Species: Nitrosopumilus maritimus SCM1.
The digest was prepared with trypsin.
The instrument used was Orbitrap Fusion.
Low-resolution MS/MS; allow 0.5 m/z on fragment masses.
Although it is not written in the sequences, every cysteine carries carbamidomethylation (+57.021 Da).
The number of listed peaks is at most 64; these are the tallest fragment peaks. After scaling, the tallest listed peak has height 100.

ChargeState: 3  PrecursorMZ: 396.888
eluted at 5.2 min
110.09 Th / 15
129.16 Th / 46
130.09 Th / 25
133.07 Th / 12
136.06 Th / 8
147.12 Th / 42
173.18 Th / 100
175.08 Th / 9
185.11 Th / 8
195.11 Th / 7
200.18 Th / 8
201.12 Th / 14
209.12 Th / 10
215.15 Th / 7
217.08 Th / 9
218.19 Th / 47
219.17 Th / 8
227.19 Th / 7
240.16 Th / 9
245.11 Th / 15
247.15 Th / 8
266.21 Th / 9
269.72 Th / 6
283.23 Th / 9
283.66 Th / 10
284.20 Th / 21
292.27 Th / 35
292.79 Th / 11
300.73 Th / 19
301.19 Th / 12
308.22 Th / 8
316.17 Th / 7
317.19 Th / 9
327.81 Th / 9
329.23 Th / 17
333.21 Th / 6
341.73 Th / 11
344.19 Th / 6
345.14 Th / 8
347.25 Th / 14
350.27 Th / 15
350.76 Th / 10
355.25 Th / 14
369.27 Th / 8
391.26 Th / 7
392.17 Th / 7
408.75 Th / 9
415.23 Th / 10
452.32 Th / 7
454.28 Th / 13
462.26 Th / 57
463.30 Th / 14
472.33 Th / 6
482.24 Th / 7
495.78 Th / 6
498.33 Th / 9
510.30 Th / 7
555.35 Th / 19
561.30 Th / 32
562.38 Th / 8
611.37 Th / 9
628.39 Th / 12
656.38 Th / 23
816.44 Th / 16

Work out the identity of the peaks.
- 147.12: y1 +K
- 218.19: y2 +A
- 347.25: y3 +E
- 462.26: y4 +D
- 561.30: y5 +V
- 628.39: b5
- 200.18: y2-H2O
- 201.12: y2-NH3
- 240.16: b2-NH3
- 369.27: b3-NH3
- 498.33: b4-NH3
- 355.25: b6-H2O++
- 129.16: y1-H2O or b2++
- 463.30: y4 M+1
- 562.38: y5 M+1

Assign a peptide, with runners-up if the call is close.
KKEELVDEAK (near certain, 99%)

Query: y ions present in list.
y1, y2, y3, y4 and y5.

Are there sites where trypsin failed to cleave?
The count is 2, after K1 and K2.

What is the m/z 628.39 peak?
Identity of m/z 628.39: b5 - the first 5 residues (KKEEL), charge 1+.